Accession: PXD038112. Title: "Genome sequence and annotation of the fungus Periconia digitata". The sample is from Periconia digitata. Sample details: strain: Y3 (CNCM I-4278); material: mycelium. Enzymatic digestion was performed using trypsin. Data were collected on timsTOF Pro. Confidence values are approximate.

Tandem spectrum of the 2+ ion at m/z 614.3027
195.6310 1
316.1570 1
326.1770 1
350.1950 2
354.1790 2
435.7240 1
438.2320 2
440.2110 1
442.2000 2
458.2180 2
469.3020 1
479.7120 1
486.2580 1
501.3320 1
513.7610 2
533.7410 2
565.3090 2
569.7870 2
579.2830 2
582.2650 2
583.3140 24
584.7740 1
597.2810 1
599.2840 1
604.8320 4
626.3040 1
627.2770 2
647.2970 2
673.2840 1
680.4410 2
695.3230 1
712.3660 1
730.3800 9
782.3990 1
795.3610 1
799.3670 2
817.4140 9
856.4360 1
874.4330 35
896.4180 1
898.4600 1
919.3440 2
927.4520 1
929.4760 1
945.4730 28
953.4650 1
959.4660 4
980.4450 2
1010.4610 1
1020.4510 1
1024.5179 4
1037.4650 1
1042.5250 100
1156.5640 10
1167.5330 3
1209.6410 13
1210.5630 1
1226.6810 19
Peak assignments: 1042.53 is y10, 874.43 is y8, 945.47 is y9, 583.31 is y5, 1156.56 is y11, 817.41 is y7, 730.38 is y6, 1024.52 is y10-H2O, 565.31 is y5-H2O, 980.45 is b10, 569.79 is y11-H2O++, 627.28 is b7-H2O, 354.18 is b4, 856.44 is y8-H2O, 486.26 is y4, 440.21 is b9++, 927.45 is y9-H2O, 326.18 is a4, 712.37 is y6-H2O
ID: ANPAGSFPHTTK - 99%
Chemical formula: C54H82N16O17; Calculated monoisotopic mass: 1226.6044 Da; Precursor mass error: -11.0 ppm; Explained intensity: 71%; Bonds covered: 10 of 11; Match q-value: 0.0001; Precursor neutral mass: 1226.591 Da; Cleavage: one end was not made by the enzyme; Order not fixed by the main ion series: T11-K12